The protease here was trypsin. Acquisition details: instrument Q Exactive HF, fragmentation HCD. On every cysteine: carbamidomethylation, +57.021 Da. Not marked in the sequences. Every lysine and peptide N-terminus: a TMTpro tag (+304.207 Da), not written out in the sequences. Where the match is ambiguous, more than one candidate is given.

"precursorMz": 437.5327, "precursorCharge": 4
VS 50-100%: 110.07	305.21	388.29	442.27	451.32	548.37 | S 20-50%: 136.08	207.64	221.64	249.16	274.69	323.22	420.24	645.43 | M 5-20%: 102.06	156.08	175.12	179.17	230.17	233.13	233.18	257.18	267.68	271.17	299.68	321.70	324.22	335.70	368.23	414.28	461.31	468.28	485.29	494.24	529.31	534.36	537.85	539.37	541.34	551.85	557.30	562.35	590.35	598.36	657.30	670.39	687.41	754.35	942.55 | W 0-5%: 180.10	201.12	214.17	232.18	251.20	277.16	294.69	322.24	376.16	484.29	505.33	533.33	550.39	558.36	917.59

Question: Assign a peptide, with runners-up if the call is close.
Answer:
1. HVEKPPK | very strong, 99%

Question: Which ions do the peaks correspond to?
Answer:
442.27 b1
110.07 imm. H
305.21 intact tag
548.37 y2
451.32 y1
221.64 b1++
645.43 y3
274.69 y2++
323.22 y3++
414.28 a1
534.36 EK-CO internal
335.70 b3++
551.85 b4++
562.35 EK internal
670.39 b3
541.34 b2
271.17 b2++
102.06 imm. E
368.23 b4+++
539.37 y4++